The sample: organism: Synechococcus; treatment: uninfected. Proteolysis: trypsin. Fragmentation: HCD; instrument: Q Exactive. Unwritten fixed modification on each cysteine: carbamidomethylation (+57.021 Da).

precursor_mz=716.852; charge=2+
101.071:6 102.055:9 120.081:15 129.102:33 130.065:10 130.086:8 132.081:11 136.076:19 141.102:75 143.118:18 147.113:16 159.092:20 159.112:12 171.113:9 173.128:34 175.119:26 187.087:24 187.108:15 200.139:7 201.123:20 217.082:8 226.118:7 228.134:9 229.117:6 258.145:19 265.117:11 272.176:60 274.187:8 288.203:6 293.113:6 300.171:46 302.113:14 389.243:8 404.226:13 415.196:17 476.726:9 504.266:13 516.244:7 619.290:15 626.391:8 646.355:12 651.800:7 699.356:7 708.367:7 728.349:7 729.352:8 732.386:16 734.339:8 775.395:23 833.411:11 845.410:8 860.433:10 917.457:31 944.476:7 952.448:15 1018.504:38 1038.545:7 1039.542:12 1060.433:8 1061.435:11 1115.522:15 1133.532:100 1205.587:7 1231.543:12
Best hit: LWDTGQLDDLEK (confidence 0.99)
Mods: none
Elemental formula: C63H97N15O23
Monoisotopic mass: 1431.6882 Da
Intensity explained: 49%
Bond coverage: 8 of 11
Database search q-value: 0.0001
Order not shown by the fragments: L1-W2, Q6-L7, L10-E11
What each peak is: 147.113 -> y1, 389.243 -> y3, 504.266 -> y4, 619.290 -> y5, 860.433 -> y7, 917.457 -> y8, 1018.504 -> y9, 1133.532 -> y10, 300.171 -> b2, 415.196 -> b3, 516.244 -> b4, 129.102 -> y1-H2O, 130.086 -> y1-NH3, 258.145 -> y2-H2O, 1115.522 -> y10-H2O, 651.800 -> y11-NH3²⁺, 272.176 -> a2, 201.123 -> int. LD-CO, 217.082 -> int. DT, 229.117 -> int. LD, 302.113 -> int. WD, 101.071 -> immonium Q, 102.055 -> immonium E, 159.092 -> immonium W